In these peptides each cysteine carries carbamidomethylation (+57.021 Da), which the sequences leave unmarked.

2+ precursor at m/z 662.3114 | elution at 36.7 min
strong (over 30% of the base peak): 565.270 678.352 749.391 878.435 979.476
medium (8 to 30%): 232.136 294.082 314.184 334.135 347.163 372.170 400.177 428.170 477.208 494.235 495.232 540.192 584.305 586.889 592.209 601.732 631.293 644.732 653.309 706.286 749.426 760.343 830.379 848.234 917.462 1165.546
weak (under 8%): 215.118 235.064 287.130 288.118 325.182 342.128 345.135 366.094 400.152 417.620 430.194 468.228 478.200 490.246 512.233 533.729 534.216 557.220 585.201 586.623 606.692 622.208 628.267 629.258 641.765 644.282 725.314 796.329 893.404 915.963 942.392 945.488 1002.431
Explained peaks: 232.136 (y2 +GR), 347.163 (y3 +D), 494.235 (y4 +F), 565.270 (y5 +A), 678.352 (y6 +I), 749.391 (y7 +A), 878.435 (y8 +E), 979.476 (y9 +T), 490.246 (y9 2+), 1165.546 (y11 +GE), 345.135 (b4), 830.379 (b9), 215.118 (y2-NH3), 477.208 (y4-NH3), 428.170 (b5-H2O), 557.220 (b6-H2O), 628.267 (b7-H2O), 653.309 (prec-H2O 2+), 288.118 (internal GET), 334.135 (internal AFD)
Top hit: SAGETEAIAFDGR
How sure: secure, 99%
Modifications: none; Precursor error: -1.5 ppm; Matched intensity: 57%; Measured neutral mass: 1322.608 Da; Stretches of unproven order: S1-A2, G3-E4, G12-R13

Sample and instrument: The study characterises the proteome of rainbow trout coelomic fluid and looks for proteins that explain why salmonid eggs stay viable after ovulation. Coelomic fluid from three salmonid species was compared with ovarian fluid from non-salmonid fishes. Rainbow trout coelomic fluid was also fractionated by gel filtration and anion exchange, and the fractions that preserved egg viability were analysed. Digested with trypsin. The spectra were recorded on timsTOF Pro.